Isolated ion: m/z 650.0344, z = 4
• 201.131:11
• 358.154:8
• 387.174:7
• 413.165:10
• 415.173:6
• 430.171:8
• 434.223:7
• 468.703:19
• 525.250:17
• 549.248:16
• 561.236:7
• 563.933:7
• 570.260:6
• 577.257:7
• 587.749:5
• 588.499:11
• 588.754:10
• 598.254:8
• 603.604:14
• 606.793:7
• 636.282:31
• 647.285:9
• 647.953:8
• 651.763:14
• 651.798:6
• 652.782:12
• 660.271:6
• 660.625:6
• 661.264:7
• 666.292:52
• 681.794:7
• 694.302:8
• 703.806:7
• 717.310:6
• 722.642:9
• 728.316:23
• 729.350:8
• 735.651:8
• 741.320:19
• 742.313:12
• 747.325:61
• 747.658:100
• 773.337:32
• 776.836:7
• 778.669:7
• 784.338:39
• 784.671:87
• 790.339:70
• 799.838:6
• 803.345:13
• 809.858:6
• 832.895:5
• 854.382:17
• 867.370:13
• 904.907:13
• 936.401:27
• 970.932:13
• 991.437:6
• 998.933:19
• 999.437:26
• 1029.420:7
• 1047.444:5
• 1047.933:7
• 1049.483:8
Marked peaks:
ion	m/z
y(7)++	387.174
EGWG internal	430.171
y(4)	434.223
y(8)++	468.703
y(9)++	525.250
y(5)	549.248
y(15)+++	603.604
y(6)	636.282
y(16)+++	647.285
y(17)+++	666.292
y(18)+++	728.316
y(19)+++	747.325
y(19)+++ iso1	747.658
y(7)	773.337
y(20)+++	790.339
y(14)++	854.382
y(15)++	904.907
y(8)	936.401
y(17)++	998.933
y(17)++ iso1	999.437
y(9)	1049.483
Sequence: DIEGWGMTHDDKYIYHSDGTEK 0.99
PTMs: none; Elemental formula: C113H161N29O40S; Theoretical neutral mass: 2596.1176 Da; Error: -3.5 ppm; Bonds covered: 13 of 21; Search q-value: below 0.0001; Precursor neutral mass: 2596.108 Da; Order not shown by the fragments: D1-I2, H9-Y13, G19-K22

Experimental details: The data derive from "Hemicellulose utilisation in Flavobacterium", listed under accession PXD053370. Origin (species): Flavobacterium sp. F52. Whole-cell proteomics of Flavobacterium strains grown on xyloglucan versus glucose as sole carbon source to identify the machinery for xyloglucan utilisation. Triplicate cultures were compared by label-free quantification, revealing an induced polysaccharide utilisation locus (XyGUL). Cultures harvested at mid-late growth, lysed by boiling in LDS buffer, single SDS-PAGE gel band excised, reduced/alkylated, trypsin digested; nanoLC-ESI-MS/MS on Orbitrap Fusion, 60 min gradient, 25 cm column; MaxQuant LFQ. Digestion was done with trypsin. MS instrument: Orbitrap Fusion.